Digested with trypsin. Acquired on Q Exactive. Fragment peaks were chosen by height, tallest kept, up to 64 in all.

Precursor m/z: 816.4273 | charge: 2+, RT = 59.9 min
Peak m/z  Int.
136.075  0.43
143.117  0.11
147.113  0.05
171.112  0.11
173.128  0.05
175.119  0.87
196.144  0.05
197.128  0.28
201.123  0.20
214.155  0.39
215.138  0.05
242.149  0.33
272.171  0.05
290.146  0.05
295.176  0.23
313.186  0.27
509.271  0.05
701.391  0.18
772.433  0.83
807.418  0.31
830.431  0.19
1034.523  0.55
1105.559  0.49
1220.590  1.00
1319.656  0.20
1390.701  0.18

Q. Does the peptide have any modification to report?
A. Yes, it is modified: deamidation on N5.

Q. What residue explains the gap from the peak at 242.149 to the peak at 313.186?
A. A residue mass of 71.037, that of alanine (A), matches the observed gap of 71.037.

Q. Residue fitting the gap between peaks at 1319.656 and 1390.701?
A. Subtraction gives 71.045, which matches the residue mass of alanine (A) (71.037).

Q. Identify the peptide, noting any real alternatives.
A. {"QIAVN[Deamidated]AGFEGGVVVDR": "99%"}

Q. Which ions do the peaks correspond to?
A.
int(AV-CO)	143.12
int(AV)	171.11
y1	175.12
a2	214.16
b2	242.15
y2	290.15
b3-H2O	295.18
b3	313.19
b5-H2O	509.27
y7	701.39
precursor-H2O²⁺	807.42
y8	830.43
y10	1034.52
y11	1105.56
y12	1220.59
y13	1319.66
y14	1390.70

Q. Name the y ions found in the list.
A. y1, y2, y7, y8, y10, y11, y12, y13 and y14.

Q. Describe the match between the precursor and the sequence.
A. Calc. m/z 816.4230, error +5.2 ppm.